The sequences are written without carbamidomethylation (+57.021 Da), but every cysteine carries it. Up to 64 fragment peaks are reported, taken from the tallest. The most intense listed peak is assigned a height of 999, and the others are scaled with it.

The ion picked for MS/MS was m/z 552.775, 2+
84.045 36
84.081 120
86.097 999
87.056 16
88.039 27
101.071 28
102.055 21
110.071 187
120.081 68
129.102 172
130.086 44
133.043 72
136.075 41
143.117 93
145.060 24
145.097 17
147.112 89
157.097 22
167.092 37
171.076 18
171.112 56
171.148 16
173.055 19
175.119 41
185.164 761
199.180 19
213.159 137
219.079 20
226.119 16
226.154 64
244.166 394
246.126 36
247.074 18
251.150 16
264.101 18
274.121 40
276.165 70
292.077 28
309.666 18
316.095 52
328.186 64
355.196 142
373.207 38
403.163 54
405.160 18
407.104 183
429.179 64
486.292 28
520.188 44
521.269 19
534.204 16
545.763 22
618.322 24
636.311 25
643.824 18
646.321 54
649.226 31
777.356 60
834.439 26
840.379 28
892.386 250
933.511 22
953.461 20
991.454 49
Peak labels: 147.112 (y1+); 244.166 (y2+); 373.207 (y3+); 486.292 (y4+); 646.321 (y5+); 777.356 (y6+); 892.386 (y7+); 991.454 (y8+); 213.159 (b2+); 328.186 (b3+); 129.102 (y1-H2O+); 130.086 (y1-NH3+); 226.154 (y2-H2O+); 355.196 (y3-H2O+); 185.164 (a2+); 219.079 (DM-CO internal); 246.126 (CI-CO internal); 247.074 (DM internal); 274.121 (CI internal); 292.077 (MC internal); 403.163 (CIE internal); 405.160 (MCI internal); 407.104 (DMC internal); 520.188 (DMCI internal); 534.204 (MCIE internal); 84.045 (imm(E-H2O)); 84.081 (imm(K-NH3)); 86.097 (imm(L/I)); 88.039 (imm(D)); 102.055 (imm(E)); 133.043 (imm(C(cam)))
Candidate: LVDMCIEPK [0.99]
Mods: only the fixed ones
Formula: C47H81N11O15S2
Calculated mass: 1103.5355 Da
Explained intensity: 77%
Residues whose order the peaks leave open: none

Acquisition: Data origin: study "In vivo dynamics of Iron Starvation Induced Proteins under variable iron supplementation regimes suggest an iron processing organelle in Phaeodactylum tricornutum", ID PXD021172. The sample under study is from Phaeodactylum tricornutum. Conditions of this sample: material: cells. Cleaved with trypsin. Data were collected on Q Exactive Plus.